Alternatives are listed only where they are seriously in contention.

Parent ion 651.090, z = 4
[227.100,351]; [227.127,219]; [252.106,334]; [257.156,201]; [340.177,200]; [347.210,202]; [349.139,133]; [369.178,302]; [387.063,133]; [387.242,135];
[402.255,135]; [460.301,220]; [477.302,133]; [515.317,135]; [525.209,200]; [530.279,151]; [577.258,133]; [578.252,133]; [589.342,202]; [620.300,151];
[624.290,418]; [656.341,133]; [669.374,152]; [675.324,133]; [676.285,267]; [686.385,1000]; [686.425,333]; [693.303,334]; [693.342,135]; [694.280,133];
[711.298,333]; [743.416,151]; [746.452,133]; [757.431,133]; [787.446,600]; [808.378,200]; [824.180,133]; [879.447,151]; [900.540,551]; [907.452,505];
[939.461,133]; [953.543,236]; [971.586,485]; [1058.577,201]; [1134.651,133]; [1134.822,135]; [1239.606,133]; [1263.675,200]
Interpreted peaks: {"347.210": "y3 +ATR", "460.301": "y4 +I", "589.342": "y5 +E", "686.385": "y6 +P", "787.446": "y7 +T", "900.540": "y8 +I", "1263.675": "y11 +EYA", "252.106": "b2 +NH", "525.209": "b5 +DTG", "624.290": "b6 +V", "711.298": "b7 +S", "808.378": "b8 +P", "907.452": "b9 +V", "1239.606": "b13", "620.300": "b13++", "669.374": "y6-NH3", "953.543": "y9-H2O", "1058.577": "y21-H2O++", "693.303": "b7-H2O", "694.280": "b7-NH3"}
Putative peptide: NHDTGVSPVFAGGVEYAITPEIATR, 90%
PTMs: none
Calculated monoisotopic mass: 2600.2871 Da
Share of listed intensity explained: 55%
Backbone bonds with an ion: 14 of 24
Order taken from the database: N1-H2, D3-G5, F10-G13, E15-A17, A23-R25

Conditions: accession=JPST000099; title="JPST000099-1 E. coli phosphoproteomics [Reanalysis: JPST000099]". Species: Escherichia coli. Conditions of this sample: extract: phosphopeptide enrichment. The enzyme used for digestion was trypsin. Measured on TripleTOF 5600.